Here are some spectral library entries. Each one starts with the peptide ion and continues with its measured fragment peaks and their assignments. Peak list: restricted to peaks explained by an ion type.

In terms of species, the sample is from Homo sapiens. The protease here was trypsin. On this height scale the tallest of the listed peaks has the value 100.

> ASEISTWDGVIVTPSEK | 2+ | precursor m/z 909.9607
270.105 38 b3-H2O
363.187 14 y3
460.235 67 y4
470.224 20 b5-H2O
488.234 16 b5
543.277 16 y5-H2O
561.288 100 y5
589.283 15 b6
660.354 46 y6
757.354 23 b7-H2O
773.442 82 y7
830.931 19 y15^2+
1230.641 66 y11
1240.614 14 b12-H2O
1331.693 15 y12
1332.689 16 y12 iso1
1418.698 16 y13
Chance of being right: 99%

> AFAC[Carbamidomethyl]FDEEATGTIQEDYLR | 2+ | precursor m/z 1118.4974
219.114 25 b2
450.176 29 b4
451.262 33 y3
566.287 68 y4
569.258 25 a5
597.258 50 b5
712.274 25 b6
805.381 23 y6-H2O
823.398 61 y6
841.321 42 b7
919.463 23 y7-NH3
1037.527 26 y8
1038.533 33 y8 iso1
1094.540 93 y9
1109.484 100 prec-H2O^2+
1109.999 48 prec-NH3^2+
1142.448 27 b10
1143.455 29 b10 iso1
1195.610 83 y10
Chance of being right: 99%